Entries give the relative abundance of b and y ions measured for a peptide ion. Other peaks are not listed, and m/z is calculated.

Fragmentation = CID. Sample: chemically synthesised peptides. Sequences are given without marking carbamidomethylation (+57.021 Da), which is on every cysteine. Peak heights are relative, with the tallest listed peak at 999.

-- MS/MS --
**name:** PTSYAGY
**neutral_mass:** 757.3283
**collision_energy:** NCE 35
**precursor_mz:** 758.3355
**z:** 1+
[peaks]
239.103	40 (y2)
286.140	110 (b3)
310.140	130 (y3)
449.203	410 (b4)
473.203	180 (y4)
520.240	999 (b5)
560.235	260 (y5)
577.262	380 (b6)
661.283	90 (y6)

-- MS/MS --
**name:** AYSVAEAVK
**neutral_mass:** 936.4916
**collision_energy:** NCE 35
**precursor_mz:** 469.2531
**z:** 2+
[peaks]
235.108	302 (b2)
322.140	70 (b3)
421.208	46 (b4)
446.261	70 (y4)
517.298	186 (y5)
616.366	116 (y6)
703.398	999 (y7)
791.393	93 (b8)

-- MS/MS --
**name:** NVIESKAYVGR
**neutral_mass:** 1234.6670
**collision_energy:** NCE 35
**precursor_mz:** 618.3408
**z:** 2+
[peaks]
214.119	100 (b2)
232.140	50 (y2)
327.203	180 (b3)
331.209	70 (y3)
390.722	140 (y7++)
455.243	40 (y8++)
456.245	70 (b4)
494.272	280 (y4)
502.774	60 (b9++)
511.785	999 (y9++)
543.277	40 (b5)
561.319	120 (y10++)
565.309	589 (y5)
671.372	20 (b6)
693.404	210 (y6)
742.409	50 (b7)
780.436	579 (y7)
905.473	30 (b8)
909.479	649 (y8)
1004.541	40 (b9)
1022.563	460 (y9)

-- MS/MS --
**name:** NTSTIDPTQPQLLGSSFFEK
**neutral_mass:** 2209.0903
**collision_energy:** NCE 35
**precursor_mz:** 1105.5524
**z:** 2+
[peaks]
423.224	30 (y3)
517.262	20 (b5)
570.292	20 (y4)
632.289	150 (b6)
657.324	50 (y5)
744.356	50 (y6)
789.912	70 (y14++)
801.378	310 (y7)
830.389	40 (b8)
847.425	50 (y15++)
903.967	30 (y16++)
914.462	150 (y8)
954.491	40 (y17++)
958.448	340 (b9)
998.007	90 (y18++)
1027.546	70 (y9)
1155.604	10 (y10)
1183.559	20 (b11)
1252.657	999 (y11)
1296.643	50 (b12)
1380.716	70 (y12)
1409.727	110 (b13)
1466.749	20 (b14)
1481.763	20 (y13)
1553.781	20 (b15)
1578.816	509 (y14)
1693.843	270 (y15)
1806.927	20 (y16)

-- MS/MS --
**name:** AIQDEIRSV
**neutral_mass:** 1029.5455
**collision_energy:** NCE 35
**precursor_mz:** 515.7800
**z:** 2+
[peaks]
185.128	110 (b2)
205.118	110 (y2)
313.187	140 (b3)
361.219	330 (y3)
413.725	70 (b7++)
423.719	999 (y7++)
428.214	50 (b4)
457.241	170 (b8++)
474.303	250 (y4)
480.261	40 (y8++)
557.257	160 (b5)
603.346	90 (y5)
670.341	160 (b6)
718.373	380 (y6)
826.442	260 (b7)
846.432	340 (y7)
913.474	50 (b8)

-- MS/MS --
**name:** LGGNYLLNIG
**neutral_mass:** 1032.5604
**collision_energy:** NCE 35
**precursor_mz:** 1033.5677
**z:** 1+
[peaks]
505.241	20 (b5)
529.334	20 (y5)
618.325	60 (b6)
692.398	10 (y6)
731.409	110 (b7)
845.452	140 (b8)
958.536	999 (b9)

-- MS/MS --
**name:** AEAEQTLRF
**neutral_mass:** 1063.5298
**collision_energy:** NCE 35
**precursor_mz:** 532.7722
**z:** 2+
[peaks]
166.086	50 (y1)
201.087	210 (b2)
272.124	70 (b3)
322.187	280 (y2)
332.692	10 (y5++)
397.214	20 (y6++)
401.167	90 (b4)
432.732	150 (y7++)
435.271	120 (y3)
450.233	999 (b8++)
497.254	20 (y8++)
630.273	50 (b6)
664.378	200 (y5)
743.357	110 (b7)
793.420	130 (y6)
864.457	370 (y7)
899.458	220 (b8)

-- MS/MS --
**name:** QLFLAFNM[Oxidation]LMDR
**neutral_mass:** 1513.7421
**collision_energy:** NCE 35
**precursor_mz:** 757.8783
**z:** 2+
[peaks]
242.150	70 (b2)
290.146	100 (y2)
389.218	210 (b3)
398.178	20 (y6++)
421.186	100 (y3)
471.712	20 (y7++)
502.302	100 (b4)
507.231	10 (y8++)
534.270	90 (y4)
563.773	100 (y9++)
573.340	120 (b5)
637.307	250 (y10++)
681.306	200 (y5)
693.849	80 (y11++)
720.408	120 (b6)
795.349	599 (y6)
834.451	40 (b7)
942.417	999 (y7)
981.486	40 (b8)
1013.454	839 (y8)
1094.570	60 (b9)
1126.538	320 (y9)
1225.611	70 (b10)
1273.607	460 (y10)
1340.638	40 (b11)
1386.691	10 (y11)

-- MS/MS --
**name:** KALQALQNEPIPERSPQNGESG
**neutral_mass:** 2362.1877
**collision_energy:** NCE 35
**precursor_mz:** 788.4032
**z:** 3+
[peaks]
313.223	35 (b3)
349.135	24 (y4)
434.256	47 (b8++)
441.282	59 (b4)
463.178	59 (y5)
466.215	24 (y9++)
498.777	306 (b9++)
512.319	47 (b5)
530.736	24 (y10++)
547.304	294 (b10++)
579.263	893 (y11++)
591.237	24 (y6)
603.846	823 (b11++)
625.403	153 (b6)
652.372	47 (b12++)
684.331	353 (y13++)
688.290	212 (y7)
716.893	94 (b13++)
748.852	82 (y14++)
753.462	141 (b7)
775.322	59 (y8)
794.944	82 (b14++)
805.874	47 (y15++)
838.460	576 (b15++)
867.505	47 (b8)
869.903	94 (y16++)
886.986	47 (b16++)
926.445	47 (y17++)
931.423	59 (y9)
951.016	517 (b17++)
961.964	24 (y18++)
996.547	411 (b9)
1008.037	435 (b18++)
1036.548	165 (b19++)
1060.465	35 (y10)
1082.535	71 (y20++)
1093.600	24 (b10)
1101.069	999 (b20++)
1118.054	24 (y21++)
1157.518	740 (y11)
1206.684	776 (b11)
1270.602	12 (y12)
1367.655	35 (y13)

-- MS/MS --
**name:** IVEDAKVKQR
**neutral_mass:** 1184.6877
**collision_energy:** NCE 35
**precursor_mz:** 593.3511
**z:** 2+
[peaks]
175.119	20 (y1)
213.160	30 (b2)
303.178	40 (y2)
342.202	10 (b3)
365.240	100 (y6++)
422.754	80 (y7++)
431.272	130 (y3)
457.229	40 (b4)
487.275	270 (y8++)
528.266	140 (b5)
530.341	180 (y4)
536.809	999 (y9++)
656.361	20 (b6)
658.436	110 (y5)
729.473	150 (y6)
755.430	80 (b7)
844.500	110 (y7)
883.525	20 (b8)
973.543	180 (y8)
1011.583	20 (b9)

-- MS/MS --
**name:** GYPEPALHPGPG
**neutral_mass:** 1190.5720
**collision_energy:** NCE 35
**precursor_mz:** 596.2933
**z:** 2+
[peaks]
230.114	20 (y3)
318.145	30 (b3)
327.166	40 (y4)
373.203	10 (y8++)
447.187	40 (b4)
464.225	20 (y5)
481.740	20 (b9++)
486.251	999 (y10++)
510.251	20 (b10++)
544.240	30 (b5)
558.777	80 (b11++)
567.783	40 (y11++)
577.309	80 (y6)
648.346	30 (y7)
728.361	30 (b7)
745.399	220 (y8)
865.420	20 (b8)
874.442	110 (y9)
962.473	20 (b9)
971.495	50 (y10)
1019.495	10 (b10)

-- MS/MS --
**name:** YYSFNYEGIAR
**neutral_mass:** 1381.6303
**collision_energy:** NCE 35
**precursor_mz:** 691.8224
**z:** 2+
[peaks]
246.156	70 (y2)
327.134	210 (b2)
359.240	20 (y3)
414.166	80 (b3)
416.262	180 (y4)
528.759	30 (y9++)
545.304	230 (y5)
610.291	70 (y10++)
675.277	60 (b5)
708.367	220 (y6)
822.410	320 (y7)
838.341	30 (b6)
967.383	30 (b7)
969.479	190 (y8)
1056.511	999 (y9)
1137.489	40 (b9)
1208.526	20 (b10)
1219.574	20 (y10)